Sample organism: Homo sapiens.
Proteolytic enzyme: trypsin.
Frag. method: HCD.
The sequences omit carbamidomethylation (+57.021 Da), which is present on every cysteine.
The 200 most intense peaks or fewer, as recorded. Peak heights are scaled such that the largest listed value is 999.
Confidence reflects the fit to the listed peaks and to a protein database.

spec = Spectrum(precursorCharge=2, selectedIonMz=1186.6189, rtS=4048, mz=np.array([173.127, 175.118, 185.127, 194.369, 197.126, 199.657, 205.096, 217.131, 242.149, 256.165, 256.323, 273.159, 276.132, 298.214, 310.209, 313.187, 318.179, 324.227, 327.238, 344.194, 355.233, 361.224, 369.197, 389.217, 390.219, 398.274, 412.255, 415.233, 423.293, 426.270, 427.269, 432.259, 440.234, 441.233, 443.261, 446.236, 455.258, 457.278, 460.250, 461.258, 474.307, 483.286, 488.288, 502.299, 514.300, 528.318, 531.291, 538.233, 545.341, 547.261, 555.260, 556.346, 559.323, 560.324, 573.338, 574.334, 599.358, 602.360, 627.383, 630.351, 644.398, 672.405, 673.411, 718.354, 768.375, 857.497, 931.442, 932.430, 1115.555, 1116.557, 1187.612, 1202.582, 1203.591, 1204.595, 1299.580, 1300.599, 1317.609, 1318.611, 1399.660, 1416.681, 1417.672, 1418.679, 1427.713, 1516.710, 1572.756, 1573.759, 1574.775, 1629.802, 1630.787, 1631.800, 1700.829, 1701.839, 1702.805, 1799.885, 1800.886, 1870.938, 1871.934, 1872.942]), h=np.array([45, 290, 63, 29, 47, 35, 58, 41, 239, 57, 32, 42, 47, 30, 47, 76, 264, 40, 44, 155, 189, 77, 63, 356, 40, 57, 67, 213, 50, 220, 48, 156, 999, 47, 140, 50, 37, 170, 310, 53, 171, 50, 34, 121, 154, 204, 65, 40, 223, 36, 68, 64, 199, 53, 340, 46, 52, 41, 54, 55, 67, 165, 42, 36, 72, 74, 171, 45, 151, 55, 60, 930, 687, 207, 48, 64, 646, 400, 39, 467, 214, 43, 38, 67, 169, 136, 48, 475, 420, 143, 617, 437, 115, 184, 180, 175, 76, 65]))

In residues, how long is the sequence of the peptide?
Length: 24 residues.

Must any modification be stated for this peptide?
Yes; deamidation on N13.

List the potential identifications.
FGLALAVAGGVVN[Deamidated]SALYNVDAGHR, probability 99%

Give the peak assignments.
175.118 y1 +R | 369.197 y3 +GH | 440.234 y4 +A | 555.260 y5 +D | 768.375 y7 +NV | 931.442 y8 +Y | 1115.555 y10 +AL | 1202.582 y11 +S | 1317.609 y12 +N[Deamidated] | 1416.681 y13 +V | 1572.756 y15 +GV | 1629.802 y16 +G | 1700.829 y17 +A | 1799.885 y18 +V | 1870.938 y19 +A | 205.096 b2 +FG | 318.179 b3 +L | 389.217 b4 +A | 502.299 b5 +L | 573.338 b6 +A | 672.405 b7 +V | 538.233 y5-NH3 | 1300.599 y12-NH3 | 1399.660 y13-NH3 | 361.224 a4 | 474.307 a5 | 545.341 a6 | 185.127 int(LA) | 242.149 int(GLA) | 256.165 int(ALA) | 298.214 int(LAL) | 313.187 int(GGVV) | 355.233 int(GLAL) | 390.219 b4+i | 441.233 y4+i | 673.411 b7+i | 1116.557 y10+i | 1203.591 y11+i | 1204.595 y11+2i | 1318.611 y12+i | 1417.672 y13+i | 1418.679 y13+2i | 1573.759 y15+i | 1574.775 y15+2i | 1701.839 y17+i | 1800.886 y18+i | 1871.934 y19+i | 1872.942 y19+2i